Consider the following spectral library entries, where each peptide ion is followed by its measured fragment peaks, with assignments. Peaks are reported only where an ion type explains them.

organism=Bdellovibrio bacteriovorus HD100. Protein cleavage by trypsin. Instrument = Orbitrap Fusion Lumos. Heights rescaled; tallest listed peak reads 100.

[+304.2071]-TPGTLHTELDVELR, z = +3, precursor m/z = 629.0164
110.071 95 Imm-H
256.129 10 internal PGT
288.202 57 y2
305.213 18 intact tag
406.262 62 b1
456.265 17 b6 2+
497.784 10 b7-H2O 2+
506.789 13 b7 2+
516.312 60 y4
547.284 27 y9-H2O 2+
556.289 17 y9 2+
560.334 18 b3
562.304 12 b8-H2O 2+
623.013 12 prec-H2O 3+
623.345 31 prec-NH3 3+
631.340 17 y5
643.371 17 b4-H2O
661.383 69 b4
685.368 13 b10 2+
731.387 12 y13-H2O 2+
731.887 16 y13-H2O 2+ 13C
740.393 11 y13 2+
740.890 14 y13 2+ 13C
744.425 29 y6
746.469 9 a5
756.453 12 b5-H2O
774.467 71 b5
873.464 39 y7
974.514 100 y8
1111.568 25 y9
1479.786 10 y13
1480.784 13 y13 13C
P(correct): 0.99

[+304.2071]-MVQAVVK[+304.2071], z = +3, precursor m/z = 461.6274
305.214 18 intact tag
408.259 8 a1
436.254 71 b1
451.320 100 y1
507.328 5 a2
535.323 78 b2
550.388 99 y2
649.454 12 y3
663.381 72 b3
706.423 8 a4
734.419 58 b4
833.493 7 b5
P(correct): 0.99

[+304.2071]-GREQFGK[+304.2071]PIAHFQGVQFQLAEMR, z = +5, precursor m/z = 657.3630
110.071 29 Imm-H
120.081 23 Imm-F
276.134 10 internal QF
306.159 23 y2
435.202 9 y3
471.281 13 b7 3+
506.238 26 y4
565.005 100 b10 3+
610.691 61 b11 3+
611.026 77 b11 3+ 13C
619.322 31 y5
721.406 15 b14 3+
721.742 25 b14 3+ 13C
747.379 28 y6
847.004 9 b10 2+
847.507 11 b10 2+ 13C
894.448 39 y7
1005.478 12 y8-NH3
1022.507 27 y8
1178.597 17 y10
P(correct): 0.99

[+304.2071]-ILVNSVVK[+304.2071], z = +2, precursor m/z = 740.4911
305.214 38 intact tag
390.305 31 a1
418.297 100 b1
451.319 98 y1
531.382 59 b2
550.388 50 y2
630.449 30 b3
649.455 24 y3
731.980 12 prec-NH3 2+
736.489 22 y4
744.494 26 b4
831.526 12 b5
850.532 47 y5
930.592 37 b6
949.599 23 y6
1029.664 25 b7
1062.688 23 y7
P(correct): 0.99